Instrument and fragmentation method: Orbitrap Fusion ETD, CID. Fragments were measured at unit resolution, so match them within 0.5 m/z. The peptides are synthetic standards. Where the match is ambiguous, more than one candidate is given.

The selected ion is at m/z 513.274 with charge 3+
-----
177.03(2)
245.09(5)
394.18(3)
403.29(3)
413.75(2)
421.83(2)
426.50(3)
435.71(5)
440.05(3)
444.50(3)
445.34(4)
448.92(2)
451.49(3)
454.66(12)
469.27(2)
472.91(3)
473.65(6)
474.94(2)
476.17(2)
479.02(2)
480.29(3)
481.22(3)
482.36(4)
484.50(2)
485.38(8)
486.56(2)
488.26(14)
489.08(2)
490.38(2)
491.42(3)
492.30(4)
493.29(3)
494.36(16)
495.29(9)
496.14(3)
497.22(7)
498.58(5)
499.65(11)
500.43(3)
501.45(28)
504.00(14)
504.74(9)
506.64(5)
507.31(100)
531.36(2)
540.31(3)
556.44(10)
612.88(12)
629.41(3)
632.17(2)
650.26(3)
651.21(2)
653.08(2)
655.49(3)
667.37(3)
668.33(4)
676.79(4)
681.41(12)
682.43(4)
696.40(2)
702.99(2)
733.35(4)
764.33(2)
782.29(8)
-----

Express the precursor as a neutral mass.
1536.800 Da. Working: subtract the proton mass 1.00728 from the m/z, then multiply by 3.

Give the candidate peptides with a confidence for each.
  RSSSLTTHQIIHTG | firm, 98%

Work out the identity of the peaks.
b12³⁺ (454.66) | b9²⁺ (499.65) | y9²⁺ (504.74) | precursor-H2O³⁺ (507.31) | y5 (540.31) | b10²⁺ (556.44) | b11²⁺ (612.88) | y6 (668.33) | b12²⁺ (681.41) | b7 (733.35)